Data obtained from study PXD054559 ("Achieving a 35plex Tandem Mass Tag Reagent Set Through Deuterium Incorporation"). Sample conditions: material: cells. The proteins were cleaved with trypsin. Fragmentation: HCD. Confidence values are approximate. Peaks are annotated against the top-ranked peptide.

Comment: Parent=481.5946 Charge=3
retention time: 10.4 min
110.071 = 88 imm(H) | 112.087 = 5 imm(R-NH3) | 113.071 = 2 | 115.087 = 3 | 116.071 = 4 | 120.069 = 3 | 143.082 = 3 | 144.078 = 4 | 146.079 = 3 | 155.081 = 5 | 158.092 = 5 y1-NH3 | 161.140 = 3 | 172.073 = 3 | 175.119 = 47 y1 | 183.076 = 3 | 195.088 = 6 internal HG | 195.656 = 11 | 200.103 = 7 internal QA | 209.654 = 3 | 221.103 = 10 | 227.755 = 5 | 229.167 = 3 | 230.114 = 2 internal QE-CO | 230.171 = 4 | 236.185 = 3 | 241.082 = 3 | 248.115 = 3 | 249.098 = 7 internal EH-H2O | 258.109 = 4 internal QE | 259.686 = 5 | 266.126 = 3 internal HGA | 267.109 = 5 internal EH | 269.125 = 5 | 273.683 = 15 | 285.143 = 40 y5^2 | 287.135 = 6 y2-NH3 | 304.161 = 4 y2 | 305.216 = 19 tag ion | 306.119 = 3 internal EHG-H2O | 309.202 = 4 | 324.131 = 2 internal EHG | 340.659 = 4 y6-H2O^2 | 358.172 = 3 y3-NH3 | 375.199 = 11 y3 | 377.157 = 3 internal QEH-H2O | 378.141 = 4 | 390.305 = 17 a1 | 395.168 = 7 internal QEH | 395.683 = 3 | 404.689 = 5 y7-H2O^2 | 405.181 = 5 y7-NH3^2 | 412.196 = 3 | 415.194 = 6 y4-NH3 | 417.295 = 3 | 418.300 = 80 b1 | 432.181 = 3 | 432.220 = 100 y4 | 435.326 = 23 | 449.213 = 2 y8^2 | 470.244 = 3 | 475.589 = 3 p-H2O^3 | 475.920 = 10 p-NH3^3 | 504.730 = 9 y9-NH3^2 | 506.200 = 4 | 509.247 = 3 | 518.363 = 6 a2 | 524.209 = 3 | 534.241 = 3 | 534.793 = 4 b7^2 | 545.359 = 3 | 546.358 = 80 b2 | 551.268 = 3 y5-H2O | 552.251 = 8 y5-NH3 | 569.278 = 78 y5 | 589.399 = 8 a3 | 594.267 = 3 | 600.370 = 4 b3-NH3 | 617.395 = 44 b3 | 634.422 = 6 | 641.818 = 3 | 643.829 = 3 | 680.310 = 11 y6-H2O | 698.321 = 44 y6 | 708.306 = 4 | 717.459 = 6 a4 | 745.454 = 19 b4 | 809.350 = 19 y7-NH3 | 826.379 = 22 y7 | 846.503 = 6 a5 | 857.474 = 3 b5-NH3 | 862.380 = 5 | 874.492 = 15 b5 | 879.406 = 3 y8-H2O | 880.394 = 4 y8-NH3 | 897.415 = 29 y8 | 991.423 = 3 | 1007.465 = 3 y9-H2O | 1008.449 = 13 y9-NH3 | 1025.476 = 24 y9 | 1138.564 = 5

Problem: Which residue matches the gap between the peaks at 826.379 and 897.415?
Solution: The gap comes to 71.036. The residue that fits is alanine (A), residue mass 71.037.

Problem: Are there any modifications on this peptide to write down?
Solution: Modified: yes (a TMTpro tag on the N-terminus).

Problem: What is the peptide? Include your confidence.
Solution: (tmtpro)-LQAQEHGAER
Est. probability: 99%

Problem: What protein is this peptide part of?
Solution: Rab GTPase-binding effector protein 2 (RABEP2, Q9H5N1), residues 432 to 441.